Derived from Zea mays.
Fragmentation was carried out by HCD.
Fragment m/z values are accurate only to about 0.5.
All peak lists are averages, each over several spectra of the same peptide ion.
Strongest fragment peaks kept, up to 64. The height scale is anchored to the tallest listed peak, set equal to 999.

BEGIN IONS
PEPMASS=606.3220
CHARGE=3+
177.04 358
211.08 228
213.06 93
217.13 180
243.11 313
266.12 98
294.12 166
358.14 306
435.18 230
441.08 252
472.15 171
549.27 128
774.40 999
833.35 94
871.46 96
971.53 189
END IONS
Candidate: ESIELPLM[Oxidation]NPELFLR (60%) or other (40%)
Fragment assignments:
y3 435.18
y6 774.40
b2 217.13
y7-NH3 871.46
b4-H2O 441.08